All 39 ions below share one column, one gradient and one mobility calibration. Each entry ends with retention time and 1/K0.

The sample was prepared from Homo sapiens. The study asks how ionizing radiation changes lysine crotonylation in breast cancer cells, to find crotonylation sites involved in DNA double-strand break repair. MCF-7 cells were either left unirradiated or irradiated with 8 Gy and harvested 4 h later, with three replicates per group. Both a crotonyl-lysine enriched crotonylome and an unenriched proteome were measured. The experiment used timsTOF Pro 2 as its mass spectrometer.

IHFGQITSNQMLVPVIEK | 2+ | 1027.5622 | 58.7 min | 1.222
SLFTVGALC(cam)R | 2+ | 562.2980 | 45.2 min | 0.899
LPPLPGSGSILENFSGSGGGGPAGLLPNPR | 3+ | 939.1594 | 79.6 min | 1.007
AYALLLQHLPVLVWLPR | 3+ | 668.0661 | 84.9 min | 0.887
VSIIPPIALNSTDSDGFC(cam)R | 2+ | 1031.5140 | 69.2 min | 1.212
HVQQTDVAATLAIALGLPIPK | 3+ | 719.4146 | 81.6 min | 0.878
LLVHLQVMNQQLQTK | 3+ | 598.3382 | 41.9 min | 0.840
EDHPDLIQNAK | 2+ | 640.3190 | 9.0 min | 0.964
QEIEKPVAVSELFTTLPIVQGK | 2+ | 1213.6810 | 76.0 min | 1.317
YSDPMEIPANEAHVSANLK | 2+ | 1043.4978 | 38.8 min | 1.198
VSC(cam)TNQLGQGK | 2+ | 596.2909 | 4.6 min | 0.893
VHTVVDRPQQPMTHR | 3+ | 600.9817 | 5.9 min | 0.838
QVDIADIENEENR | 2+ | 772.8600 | 31.2 min | 1.021
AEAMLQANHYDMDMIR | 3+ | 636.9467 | 40.2 min | 0.885
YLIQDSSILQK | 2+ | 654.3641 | 38.8 min | 0.996
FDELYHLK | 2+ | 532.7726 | 24.3 min | 0.898
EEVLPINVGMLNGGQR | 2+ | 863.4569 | 61.4 min | 1.096
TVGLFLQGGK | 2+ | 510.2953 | 33.3 min | 0.857
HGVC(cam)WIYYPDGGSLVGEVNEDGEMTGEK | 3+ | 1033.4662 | 62.5 min | 1.043
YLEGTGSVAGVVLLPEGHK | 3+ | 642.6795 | 49.2 min | 0.982
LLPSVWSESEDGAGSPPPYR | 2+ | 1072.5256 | 50.7 min | 1.225
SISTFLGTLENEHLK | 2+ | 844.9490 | 58.0 min | 1.128
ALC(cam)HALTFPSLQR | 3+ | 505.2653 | 39.0 min | 0.828
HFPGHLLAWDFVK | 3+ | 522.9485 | 53.7 min | 0.876
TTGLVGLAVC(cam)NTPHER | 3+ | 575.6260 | 28.4 min | 0.866
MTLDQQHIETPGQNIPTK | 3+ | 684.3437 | 28.3 min | 0.903
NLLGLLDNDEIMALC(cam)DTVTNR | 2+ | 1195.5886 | 84.5 min | 1.286
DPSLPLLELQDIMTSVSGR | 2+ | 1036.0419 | 88.6 min | 1.229
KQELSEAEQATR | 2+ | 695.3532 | 5.9 min | 0.961
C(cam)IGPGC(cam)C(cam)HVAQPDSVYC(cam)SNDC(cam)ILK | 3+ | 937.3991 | 36.3 min | 1.015
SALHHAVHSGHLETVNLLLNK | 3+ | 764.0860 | 23.0 min | 0.993
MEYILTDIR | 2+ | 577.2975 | 46.2 min | 0.926
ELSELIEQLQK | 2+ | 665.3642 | 55.9 min | 0.986
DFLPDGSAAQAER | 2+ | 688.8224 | 28.4 min | 0.970
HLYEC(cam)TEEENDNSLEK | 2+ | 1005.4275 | 11.8 min | 1.147
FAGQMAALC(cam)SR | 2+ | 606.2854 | 22.9 min | 0.923
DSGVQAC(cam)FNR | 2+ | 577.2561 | 13.1 min | 0.866
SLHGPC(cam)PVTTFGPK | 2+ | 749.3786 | 22.2 min | 1.033
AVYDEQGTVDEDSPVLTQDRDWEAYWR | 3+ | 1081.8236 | 63.1 min | 1.041